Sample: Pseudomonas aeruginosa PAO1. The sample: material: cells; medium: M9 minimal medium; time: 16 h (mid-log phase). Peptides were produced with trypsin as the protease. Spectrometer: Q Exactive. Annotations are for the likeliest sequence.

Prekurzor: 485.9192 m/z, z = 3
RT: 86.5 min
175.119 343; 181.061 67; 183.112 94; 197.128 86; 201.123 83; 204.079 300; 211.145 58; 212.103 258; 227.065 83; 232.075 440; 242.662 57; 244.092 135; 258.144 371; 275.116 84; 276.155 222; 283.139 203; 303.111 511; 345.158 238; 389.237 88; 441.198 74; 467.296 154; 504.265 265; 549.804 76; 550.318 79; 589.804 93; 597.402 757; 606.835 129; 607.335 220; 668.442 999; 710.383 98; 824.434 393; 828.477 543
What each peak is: 227.065 is b2-NH3, 244.092 is b2, 258.144 is y2-H2O, 276.155 is y2, 389.237 is y3, 504.265 is y4, 549.804 is y9²⁺, 606.835 is y10²⁺
Rank 1: DQNLRPDIDLEK (very likely, 90%)
Mods: none
Chemical formula: C61H102N18O23
Calculated mass: 1454.7365 Da
Share of listed intensity explained: 18%
Protein: Probable acyl-CoA thiolase (PA4785, Q9HV23)
Location: 227-238
Precursor neutral mass: 1454.736 Da
Order taken from the database: D1-Q2, L4-I8, E11-K12